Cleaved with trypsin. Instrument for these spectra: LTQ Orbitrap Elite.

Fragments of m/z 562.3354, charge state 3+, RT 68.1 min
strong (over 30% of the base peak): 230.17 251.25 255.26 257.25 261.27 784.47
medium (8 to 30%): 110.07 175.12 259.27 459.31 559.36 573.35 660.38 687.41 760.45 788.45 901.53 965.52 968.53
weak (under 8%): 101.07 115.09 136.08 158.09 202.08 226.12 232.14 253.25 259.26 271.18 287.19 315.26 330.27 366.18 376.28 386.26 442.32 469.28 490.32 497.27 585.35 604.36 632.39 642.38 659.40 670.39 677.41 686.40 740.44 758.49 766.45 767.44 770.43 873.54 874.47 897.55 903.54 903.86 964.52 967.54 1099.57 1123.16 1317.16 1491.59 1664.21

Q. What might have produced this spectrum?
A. TK[TMT6plex]NSQIPQGTLIR
Estimated confidence: 0.99

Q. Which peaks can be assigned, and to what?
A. 101.07 [immonium Q], 158.09 [y1-NH3], 175.12 [y1], 230.17 [cleaved tag], 271.18 [y2-NH3], 459.31 [b2], 497.27 [internal-PQGTL], 559.36 [y5], 573.35 [b3], 632.39 [a4], 642.38 [b4-H2O], 660.38 [b4], 670.39 [y6-NH3], 687.41 [y6], 760.45 [a5], 766.45 [y7-H2O], 767.44 [y7-NH3], 770.43 [b5-H2O], 784.47 [y7], 788.45 [b5], 873.54 [a6], 897.55 [y8], 901.53 [b6]

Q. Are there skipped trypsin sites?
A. Cleavage did not occur after K2; the total is 1.

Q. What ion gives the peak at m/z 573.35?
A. At m/z 573.35: b3, corresponding to the first 3 residues (TKN), charge 1+.